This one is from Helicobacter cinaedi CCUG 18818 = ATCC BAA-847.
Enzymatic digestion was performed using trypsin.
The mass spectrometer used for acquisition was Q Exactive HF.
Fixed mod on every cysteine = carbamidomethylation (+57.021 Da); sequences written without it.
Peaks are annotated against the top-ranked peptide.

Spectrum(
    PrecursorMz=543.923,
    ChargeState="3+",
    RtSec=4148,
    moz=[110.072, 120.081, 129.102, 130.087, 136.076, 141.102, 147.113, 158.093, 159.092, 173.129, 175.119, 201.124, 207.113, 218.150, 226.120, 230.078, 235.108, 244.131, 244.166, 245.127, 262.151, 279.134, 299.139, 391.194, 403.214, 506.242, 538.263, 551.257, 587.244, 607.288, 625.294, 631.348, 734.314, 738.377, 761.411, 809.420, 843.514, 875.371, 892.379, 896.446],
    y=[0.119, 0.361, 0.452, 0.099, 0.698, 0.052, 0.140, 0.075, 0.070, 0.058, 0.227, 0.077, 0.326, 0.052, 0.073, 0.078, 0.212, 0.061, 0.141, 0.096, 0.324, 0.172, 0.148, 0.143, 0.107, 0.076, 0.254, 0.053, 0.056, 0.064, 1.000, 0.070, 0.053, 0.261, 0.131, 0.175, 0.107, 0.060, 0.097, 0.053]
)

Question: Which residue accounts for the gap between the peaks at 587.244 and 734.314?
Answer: The separation is 147.070, consistent with phenylalanine (F) at residue mass 147.068.

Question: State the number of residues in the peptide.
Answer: A total of 14 residues.

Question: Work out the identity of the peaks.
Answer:
m/z 175.119: y1 +R
m/z 262.151: y2 +S
m/z 391.194: y3 +E
m/z 538.263: y4 +F
m/z 625.294: y5 +S
m/z 738.377: y6 +I
m/z 809.420: y7 +A
m/z 896.446: y8 +S
m/z 230.078: b2 +ND
m/z 587.244: b5 +DKN
m/z 734.314: b6 +F
m/z 892.379: b8 +SA
m/z 158.093: y1-17
m/z 245.127: y2-17
m/z 607.288: y5-18
m/z 173.129: IS-28 internal
m/z 201.124: IS internal
m/z 207.113: FS-28 internal
m/z 235.108: FS internal
m/z 244.131: DK internal
m/z 120.081: imm. F

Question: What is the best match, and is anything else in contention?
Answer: {"NDDKNFSAISFESR": 0.99}

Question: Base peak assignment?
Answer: Identity of m/z 625.294: y5 - the last 5 residues (SFESR), charge 1+.

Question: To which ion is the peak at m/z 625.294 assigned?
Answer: m/z 625.294 is y5: the last 5 residues (SFESR), charge 1+.